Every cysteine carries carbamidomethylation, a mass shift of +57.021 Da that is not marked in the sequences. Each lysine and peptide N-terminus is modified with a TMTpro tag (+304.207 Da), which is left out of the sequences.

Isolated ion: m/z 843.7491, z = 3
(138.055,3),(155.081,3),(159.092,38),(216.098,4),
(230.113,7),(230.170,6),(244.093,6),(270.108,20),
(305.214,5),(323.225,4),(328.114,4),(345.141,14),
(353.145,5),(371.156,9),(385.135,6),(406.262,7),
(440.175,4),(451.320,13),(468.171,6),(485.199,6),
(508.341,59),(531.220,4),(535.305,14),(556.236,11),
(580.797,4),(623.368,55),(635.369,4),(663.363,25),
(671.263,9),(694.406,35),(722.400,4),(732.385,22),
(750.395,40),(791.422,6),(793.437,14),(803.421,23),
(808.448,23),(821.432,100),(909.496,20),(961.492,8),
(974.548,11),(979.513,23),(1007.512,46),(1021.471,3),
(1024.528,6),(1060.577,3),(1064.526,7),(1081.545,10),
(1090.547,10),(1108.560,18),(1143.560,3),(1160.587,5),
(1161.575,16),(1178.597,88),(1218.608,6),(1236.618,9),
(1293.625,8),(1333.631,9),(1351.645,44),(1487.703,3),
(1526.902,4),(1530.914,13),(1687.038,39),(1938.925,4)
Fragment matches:
b5 821.432
y9 1178.597
y2 508.341
y3 623.368
b6 1007.512
b9 1351.645
b4 750.395
imm W 159.092
y4 694.406
b3 663.363
y5 808.448
a6 979.513
b5-18 803.421
b4-18 732.385
y6 909.496
int DPG 270.108
b7 1108.560
y9-17 1161.575
b2 535.305
int EQS 345.141
a5 793.437
y1 451.320
int PGDTNA 556.236
y8 1081.545
b7-18 1090.547
b8 1236.618
int PGDT 371.156
b9-18 1333.631
y10 1293.625
b1 406.262
int TQ 230.113
y8-17 1064.526
y7 1024.528
int PGDTN 485.199
int DPGD 385.135
b8-18 1218.608
int QD 244.093
y5-17 791.422
tag ion 305.214
y9-18 1160.587
y9-18(2+) 580.797
a4 722.400
int QS 216.098
int WTQD 531.220
a3 635.369
b11-18 1487.703
int PG 155.081
Putative peptide: TEQSAWTQDPGDTNAN[+0.9840]GK (confident)
Monoisotopic mass: 2528.2276 Da; Cleavages seen: 17 of 17; Precursor neutral mass: 2528.225 Da; Residues whose order the peaks leave open: none

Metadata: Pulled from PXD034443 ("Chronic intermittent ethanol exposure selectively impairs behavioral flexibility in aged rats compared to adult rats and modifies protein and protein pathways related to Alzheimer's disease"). Taxon: Rattus norvegicus. Recorded for this sample: material: hippocampus; time: young adult (8 weeks old at start); tmt mix: ethanol gavage and water gavage rats; fraction: 13. Proteolytic enzyme: trypsin. The spectra were recorded on Q Exactive HF.